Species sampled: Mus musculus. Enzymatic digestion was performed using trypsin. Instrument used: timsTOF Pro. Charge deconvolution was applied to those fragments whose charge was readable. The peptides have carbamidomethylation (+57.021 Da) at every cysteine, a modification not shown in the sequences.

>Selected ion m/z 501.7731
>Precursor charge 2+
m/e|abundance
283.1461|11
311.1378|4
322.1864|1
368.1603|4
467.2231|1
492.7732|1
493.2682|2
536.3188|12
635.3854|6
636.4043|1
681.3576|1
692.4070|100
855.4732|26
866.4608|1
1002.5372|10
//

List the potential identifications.
FYGVK(+86.04)FR, 90%

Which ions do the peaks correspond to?
322.1864 -> y2+ | 536.3188 -> y3+ | 635.3854 -> y4+ | 692.4070 -> y5+ | 855.4732 -> y6+ | 311.1378 -> b2+ | 368.1603 -> b3+ | 467.2231 -> b4+ | 681.3576 -> b5+ | 283.1461 -> a2+ | 492.7732 -> precursor-H2O++ | 1002.5372 -> precursor+

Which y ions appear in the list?
y2, y3, y4, y5 and y6.

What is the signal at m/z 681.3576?
At m/z 681.3576: b5+, corresponding to the first 5 residues (FYGVK), charge 1+.

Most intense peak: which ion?
The peak at m/z 692.4070 belongs to y5+, i.e. the last 5 residues (GVKFR), charge 1+.

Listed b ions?
b2, b3, b4 and b5.